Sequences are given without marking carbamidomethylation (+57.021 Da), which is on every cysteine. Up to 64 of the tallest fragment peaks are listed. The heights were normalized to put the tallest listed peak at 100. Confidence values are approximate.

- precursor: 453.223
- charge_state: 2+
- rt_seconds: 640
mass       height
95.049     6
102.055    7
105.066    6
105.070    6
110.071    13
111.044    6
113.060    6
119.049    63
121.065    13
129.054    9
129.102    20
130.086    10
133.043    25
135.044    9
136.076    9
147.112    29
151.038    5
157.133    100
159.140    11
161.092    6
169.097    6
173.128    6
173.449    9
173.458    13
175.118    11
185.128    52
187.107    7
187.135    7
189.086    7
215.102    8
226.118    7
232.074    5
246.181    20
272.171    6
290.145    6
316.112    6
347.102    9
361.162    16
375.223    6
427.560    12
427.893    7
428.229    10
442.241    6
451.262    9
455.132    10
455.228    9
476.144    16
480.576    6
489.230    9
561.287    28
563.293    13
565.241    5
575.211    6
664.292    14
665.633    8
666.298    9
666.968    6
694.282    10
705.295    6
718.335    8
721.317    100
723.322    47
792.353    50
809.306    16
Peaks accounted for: 147.112 -> y1, 246.181 -> y2, 375.223 -> y3, 561.287 -> y5, 721.317 -> y6, 361.162 -> y6²⁺, 792.353 -> y7, 185.128 -> b2, 129.102 -> y1-H2O, 130.086 -> y1-NH3, 157.133 -> a2, 232.074 -> int AC, 316.112 -> int GEE, 347.102 -> int CGE, 476.144 -> int CGEE, 102.055 -> immonium E, 133.043 -> immonium C(cam)
Proposed sequence: LACGEEVK (prob. 0.99)
Modifications: only the fixed ones
Chemical formula: C37H64N10O14S
Intensity explained: 51%
Bond coverage: 6 of 7
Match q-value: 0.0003
Source protein: 2-isopropylmalate synthase (leuA, Q8X9Z8)
Location: 412-419
Taxon: Escherichia coli
Precursor neutral mass: 904.431 Da

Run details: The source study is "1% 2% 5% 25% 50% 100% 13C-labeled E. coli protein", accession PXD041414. Taxon: Escherichia coli. Recorded for this sample: material: cells; medium: M9 minimal medium with glucose; extract: TCA-acetone protein extract, FASP tryptic digest; treatment: 13C-glucose labelling; dose: 5% 13C atom abundance. Proteolysis: trypsin. Tandem mass spectra were obtained on Orbitrap Fusion by means of HCD fragmentation.